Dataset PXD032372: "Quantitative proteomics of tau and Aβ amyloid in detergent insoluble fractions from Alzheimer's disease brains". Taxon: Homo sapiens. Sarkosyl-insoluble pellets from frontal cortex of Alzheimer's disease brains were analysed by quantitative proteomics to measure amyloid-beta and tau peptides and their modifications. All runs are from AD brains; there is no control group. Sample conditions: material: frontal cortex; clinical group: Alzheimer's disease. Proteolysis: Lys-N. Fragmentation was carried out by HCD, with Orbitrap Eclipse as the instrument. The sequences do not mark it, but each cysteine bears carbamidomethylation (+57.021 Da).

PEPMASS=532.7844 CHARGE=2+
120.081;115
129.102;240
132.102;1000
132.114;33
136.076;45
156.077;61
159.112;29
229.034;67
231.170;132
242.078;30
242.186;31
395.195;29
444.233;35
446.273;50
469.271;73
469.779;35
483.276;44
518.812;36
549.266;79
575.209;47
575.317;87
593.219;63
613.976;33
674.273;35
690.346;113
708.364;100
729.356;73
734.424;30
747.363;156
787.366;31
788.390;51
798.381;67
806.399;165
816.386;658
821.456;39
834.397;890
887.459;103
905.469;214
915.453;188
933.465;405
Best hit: KLGFEDGSVL
Estimated probability: 99%
Not ruled out: n/a
Modifications: none
Calculated monoisotopic mass: 1063.5550 Da
Error: -0.7 ppm
Matched intensity: 75%
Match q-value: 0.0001
Protein: Ubiquitin carboxyl-terminal hydrolase isozyme L1 (UCHL1, P09936)
Residues: 105-114
Residues the ladder does not order: K1-L2, G3-F4
Explained peaks:
- 132.102: y1
- 834.397: b8
- 816.386: b8-H2O
- 933.465: b9
- 905.469: a9
- 915.453: b9-H2O
- 806.399: a8
- 747.363: b7
- 231.170: y2
- 120.081: immonium F
- 690.346: b6
- 575.317: b5
- 729.356: b7-H2O
- 446.273: b4
- 242.186: b2